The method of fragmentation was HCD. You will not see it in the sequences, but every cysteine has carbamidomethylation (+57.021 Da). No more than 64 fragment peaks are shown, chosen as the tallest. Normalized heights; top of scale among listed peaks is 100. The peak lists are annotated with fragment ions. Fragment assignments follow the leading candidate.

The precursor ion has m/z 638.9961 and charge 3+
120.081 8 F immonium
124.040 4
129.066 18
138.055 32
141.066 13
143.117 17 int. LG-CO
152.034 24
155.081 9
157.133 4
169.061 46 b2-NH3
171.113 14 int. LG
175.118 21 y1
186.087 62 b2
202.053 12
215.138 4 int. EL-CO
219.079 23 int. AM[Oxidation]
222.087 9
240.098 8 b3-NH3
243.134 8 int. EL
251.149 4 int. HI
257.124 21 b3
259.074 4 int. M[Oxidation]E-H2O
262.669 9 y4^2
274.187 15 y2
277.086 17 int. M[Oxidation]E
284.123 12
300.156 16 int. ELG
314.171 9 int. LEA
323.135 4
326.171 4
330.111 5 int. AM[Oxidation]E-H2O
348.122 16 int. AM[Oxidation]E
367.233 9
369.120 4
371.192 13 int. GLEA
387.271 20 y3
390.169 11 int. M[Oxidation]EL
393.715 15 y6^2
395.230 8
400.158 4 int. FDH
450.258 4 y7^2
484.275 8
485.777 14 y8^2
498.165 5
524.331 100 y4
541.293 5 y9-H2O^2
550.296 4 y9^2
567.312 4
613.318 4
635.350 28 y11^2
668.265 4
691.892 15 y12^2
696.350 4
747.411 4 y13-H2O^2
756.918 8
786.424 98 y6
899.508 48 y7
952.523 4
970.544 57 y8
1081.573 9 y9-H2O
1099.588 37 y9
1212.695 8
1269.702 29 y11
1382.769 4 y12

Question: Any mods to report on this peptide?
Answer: Yes; oxidation on M4.

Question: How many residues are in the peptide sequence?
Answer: Length: 17 residues.

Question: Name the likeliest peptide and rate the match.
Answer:
#1 GQAM[Oxidation]ELGLEAIFDHIVR - 0.99